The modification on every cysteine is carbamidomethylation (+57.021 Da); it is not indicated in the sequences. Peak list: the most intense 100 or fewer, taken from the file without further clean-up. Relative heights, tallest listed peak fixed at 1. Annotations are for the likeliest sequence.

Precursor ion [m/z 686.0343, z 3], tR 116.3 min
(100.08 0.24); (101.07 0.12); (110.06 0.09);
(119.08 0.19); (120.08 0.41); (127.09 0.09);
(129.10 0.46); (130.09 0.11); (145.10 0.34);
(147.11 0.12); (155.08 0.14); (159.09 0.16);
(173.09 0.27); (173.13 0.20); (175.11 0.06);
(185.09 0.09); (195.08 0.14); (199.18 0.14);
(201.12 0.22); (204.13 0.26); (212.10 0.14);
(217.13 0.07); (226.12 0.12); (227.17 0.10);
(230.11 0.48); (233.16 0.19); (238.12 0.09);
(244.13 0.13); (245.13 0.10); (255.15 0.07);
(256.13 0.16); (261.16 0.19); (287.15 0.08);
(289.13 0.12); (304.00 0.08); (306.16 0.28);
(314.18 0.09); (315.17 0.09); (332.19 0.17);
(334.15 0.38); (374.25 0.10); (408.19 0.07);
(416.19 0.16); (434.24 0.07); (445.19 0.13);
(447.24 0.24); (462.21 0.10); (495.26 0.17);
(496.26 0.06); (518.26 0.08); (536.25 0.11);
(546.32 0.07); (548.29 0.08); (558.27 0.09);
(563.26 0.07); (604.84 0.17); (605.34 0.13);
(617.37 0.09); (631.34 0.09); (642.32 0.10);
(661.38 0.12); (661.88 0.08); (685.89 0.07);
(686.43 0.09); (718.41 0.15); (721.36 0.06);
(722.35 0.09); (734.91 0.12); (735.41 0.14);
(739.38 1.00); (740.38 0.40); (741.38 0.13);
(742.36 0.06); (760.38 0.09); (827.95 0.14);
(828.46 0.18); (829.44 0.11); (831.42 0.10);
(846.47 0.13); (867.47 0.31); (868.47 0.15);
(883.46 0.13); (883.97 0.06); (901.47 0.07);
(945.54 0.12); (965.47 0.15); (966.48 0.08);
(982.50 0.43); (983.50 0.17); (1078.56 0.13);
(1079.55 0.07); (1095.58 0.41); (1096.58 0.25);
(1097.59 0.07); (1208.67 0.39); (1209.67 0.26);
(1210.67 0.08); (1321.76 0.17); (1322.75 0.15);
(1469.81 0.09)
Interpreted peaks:
101.07 imm. Q
120.08 imm. F
129.10 y1-H2O
130.09 y1-NH3
145.10 a2
147.11 y1
155.08 b2-H2O
159.09 imm. W
173.09 b2
199.18 internal IL-CO
204.13 y2
212.10 internal TQ-H2O
217.13 internal PF-CO
227.17 internal IL
230.11 internal TQ
233.16 internal FI-CO
244.13 internal DK
245.13 internal PF
256.13 b3-H2O
261.16 internal FI
306.16 internal WF-CO
314.18 y3-H2O
332.19 y3
334.15 internal WF
374.25 internal FIL
408.19 internal PFY
416.19 internal TQW
434.24 y7++
462.21 internal QWF
495.26 y4
496.26 y4 isotope
536.25 internal PFYQ
548.29 y9++
563.26 internal TQWF
604.84 y10++
605.34 y10++ isotope
642.32 y5
661.38 y11++
722.35 y6-NH3
734.91 y12++
735.41 y12++ isotope
739.38 y6
740.38 y6 isotope
827.95 y13++
828.46 y13++ isotope
867.47 y7
868.47 y7 isotope
883.46 y14-NH3++
883.97 y14-NH3++ isotope
965.47 y8-NH3
966.48 y8-NH3 isotope
982.50 y8
983.50 y8 isotope
1078.56 y9-NH3
1095.58 y9
1096.58 y9 isotope
1097.59 y9 2nd isotope
1208.67 y10
1209.67 y10 isotope
1210.67 y10 2nd isotope
1321.76 y11
1322.75 y11 isotope
Proposed peptides: {"ATTQWFILLDKPFYQGK": 0.99}
Mods: none
Elemental formula: C100H146N22O25
Error: -0.9 ppm
Matched intensity: 74%
Protein: Isoleucine--tRNA ligase (ileS, A0AAI8MPZ0)
Organism: Helicobacter cinaedi
Observed mass: 2055.081 Da
Looks chimeric with: SLSLQESGVLVVQTAVNVSK/3 at m/z 686.72, with b2 201.12, y5 546.32, y6 617.37, y7 718.41, y8 846.47, b9 901.47, y9 945.54

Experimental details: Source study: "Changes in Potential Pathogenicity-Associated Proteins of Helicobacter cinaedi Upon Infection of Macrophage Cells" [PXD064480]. Sample origin: Helicobacter cinaedi CCUG 18818 = ATCC BAA-847. Bacterial cells lysed in SDS/urea, reduced with DTT, alkylated with iodoacetamide, trypsin digested, StageTip desalted; nanoLC on 50 cm C18 column, Q Exactive HF-X DDA top-15 HCD; Mascot and X! Tandem search. Sample details: strain: ATCC BAA-847. Protein digestion was performed with trypsin.